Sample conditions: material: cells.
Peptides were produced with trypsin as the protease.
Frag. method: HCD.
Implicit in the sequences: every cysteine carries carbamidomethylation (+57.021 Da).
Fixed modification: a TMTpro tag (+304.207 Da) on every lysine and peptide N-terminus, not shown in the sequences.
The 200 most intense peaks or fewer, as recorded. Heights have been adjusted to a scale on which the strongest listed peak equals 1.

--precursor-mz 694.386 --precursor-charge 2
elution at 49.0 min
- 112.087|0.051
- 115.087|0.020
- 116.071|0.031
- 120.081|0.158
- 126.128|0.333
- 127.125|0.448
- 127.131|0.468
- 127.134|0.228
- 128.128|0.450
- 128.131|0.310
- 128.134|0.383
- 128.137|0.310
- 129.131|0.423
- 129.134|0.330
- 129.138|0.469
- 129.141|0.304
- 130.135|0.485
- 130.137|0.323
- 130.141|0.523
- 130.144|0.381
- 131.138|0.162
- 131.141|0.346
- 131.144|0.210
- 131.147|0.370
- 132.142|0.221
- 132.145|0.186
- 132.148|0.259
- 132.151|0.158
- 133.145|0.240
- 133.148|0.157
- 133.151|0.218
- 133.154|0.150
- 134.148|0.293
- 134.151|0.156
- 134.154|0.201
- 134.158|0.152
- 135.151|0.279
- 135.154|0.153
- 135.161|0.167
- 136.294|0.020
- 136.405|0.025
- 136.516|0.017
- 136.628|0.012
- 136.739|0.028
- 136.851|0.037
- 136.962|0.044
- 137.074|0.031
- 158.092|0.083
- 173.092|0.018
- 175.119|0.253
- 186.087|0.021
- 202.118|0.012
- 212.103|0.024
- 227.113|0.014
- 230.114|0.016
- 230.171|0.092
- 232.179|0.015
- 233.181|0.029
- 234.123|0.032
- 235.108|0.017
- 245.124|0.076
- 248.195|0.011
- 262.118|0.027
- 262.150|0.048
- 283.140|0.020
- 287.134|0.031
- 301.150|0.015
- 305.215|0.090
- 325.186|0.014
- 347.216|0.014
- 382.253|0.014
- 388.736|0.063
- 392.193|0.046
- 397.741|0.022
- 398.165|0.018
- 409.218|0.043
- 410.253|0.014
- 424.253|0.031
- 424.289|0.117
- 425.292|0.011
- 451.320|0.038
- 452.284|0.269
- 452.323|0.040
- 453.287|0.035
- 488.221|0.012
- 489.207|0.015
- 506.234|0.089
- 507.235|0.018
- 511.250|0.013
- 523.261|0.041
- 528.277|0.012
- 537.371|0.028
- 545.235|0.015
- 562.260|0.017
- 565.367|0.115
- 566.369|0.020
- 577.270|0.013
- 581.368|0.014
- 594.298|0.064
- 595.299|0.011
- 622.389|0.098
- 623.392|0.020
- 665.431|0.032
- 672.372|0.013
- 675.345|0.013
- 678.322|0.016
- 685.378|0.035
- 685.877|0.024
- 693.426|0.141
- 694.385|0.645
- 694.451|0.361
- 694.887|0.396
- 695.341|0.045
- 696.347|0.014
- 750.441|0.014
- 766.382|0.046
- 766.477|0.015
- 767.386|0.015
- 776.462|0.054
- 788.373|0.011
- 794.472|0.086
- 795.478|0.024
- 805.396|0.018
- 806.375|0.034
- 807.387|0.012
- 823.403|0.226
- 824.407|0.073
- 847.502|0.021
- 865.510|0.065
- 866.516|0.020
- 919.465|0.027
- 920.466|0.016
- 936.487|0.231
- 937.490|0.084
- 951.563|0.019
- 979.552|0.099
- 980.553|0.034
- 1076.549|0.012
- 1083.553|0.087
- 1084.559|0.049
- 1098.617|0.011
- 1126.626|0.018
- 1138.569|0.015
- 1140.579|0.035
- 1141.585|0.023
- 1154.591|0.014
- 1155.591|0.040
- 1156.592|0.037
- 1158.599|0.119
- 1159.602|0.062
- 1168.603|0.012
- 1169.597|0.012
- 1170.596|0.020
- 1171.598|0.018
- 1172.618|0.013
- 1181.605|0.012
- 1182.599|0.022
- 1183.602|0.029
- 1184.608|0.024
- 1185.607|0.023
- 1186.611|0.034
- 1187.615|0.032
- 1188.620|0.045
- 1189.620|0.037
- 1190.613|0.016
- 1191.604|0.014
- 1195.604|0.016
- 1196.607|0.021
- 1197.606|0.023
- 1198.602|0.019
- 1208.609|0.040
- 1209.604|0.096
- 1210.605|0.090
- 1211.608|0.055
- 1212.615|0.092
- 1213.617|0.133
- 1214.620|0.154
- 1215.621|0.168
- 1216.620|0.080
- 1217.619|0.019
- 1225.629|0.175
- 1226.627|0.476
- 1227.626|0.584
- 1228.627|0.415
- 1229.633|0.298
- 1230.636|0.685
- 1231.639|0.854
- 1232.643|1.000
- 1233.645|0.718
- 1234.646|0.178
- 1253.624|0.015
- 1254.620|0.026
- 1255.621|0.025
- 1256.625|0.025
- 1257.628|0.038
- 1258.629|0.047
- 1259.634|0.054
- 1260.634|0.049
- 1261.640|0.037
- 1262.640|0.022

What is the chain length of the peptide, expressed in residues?
It contains 10 residues.

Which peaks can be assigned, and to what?
175.119 → y1 +R
262.150 → y2 +S
409.218 → y3 +F
523.261 → y4 +N
594.298 → y5 +A
766.382 → y7 +AT
823.403 → y8 +G
936.487 → y9 +I
452.284 → b1 +F
565.367 → b2 +I
622.389 → b3 +G
794.472 → b5 +AT
865.510 → b6 +A
979.552 → b7 +N
1126.626 → b8 +F
158.092 → y1-NH3
245.124 → y2-NH3
392.193 → y3-NH3
506.234 → y4-NH3
577.270 → y5-NH3
678.322 → y6-NH3
805.396 → y8-H2O
806.375 → y8-NH3
919.465 → y9-NH3
776.462 → b5-H2O
847.502 → b6-H2O
424.289 → a1
537.371 → a2
766.477 → a5
951.563 → a7
685.378 → parent-H2O++
694.385 → parent++
212.103 → int. GAT-H2O
230.114 → int. GAT
287.134 → int. TAN
301.150 → int. GATA
112.087 → R-NH3 immonium
120.081 → F immonium
305.215 → whole tag
126.128 → tag reporter
127.125 → tag reporter
127.131 → tag reporter
127.134 → tag reporter
128.128 → tag reporter
128.131 → tag reporter
128.134 → tag reporter
128.137 → tag reporter
129.131 → tag reporter
129.134 → tag reporter
129.138 → tag reporter
129.141 → tag reporter
130.135 → tag reporter
130.137 → tag reporter
130.141 → tag reporter
130.144 → tag reporter
131.138 → tag reporter
131.141 → tag reporter
131.144 → tag reporter
131.147 → tag reporter
132.142 → tag reporter
132.145 → tag reporter
132.148 → tag reporter
132.151 → tag reporter
133.145 → tag reporter
133.148 → tag reporter
133.151 → tag reporter
133.154 → tag reporter
134.148 → tag reporter
134.151 → tag reporter
134.154 → tag reporter
134.158 → tag reporter
135.151 → tag reporter
135.154 → tag reporter
135.161 → tag reporter
425.292 → a1 13C
453.287 → b1 13C
507.235 → y4-NH3 13C
566.369 → b2 13C
595.299 → y5 13C
623.392 → b3 13C
685.877 → parent-H2O++ 13C
694.887 → parent++ 13C
767.386 → y7 13C
795.478 → b5 13C
824.407 → y8 13C
866.516 → b6 13C
920.466 → y9-NH3 13C
937.490 → y9 13C
980.553 → b7 13C

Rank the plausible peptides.
1) FIGATANFSR (99%)

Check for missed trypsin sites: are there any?
No missed sites.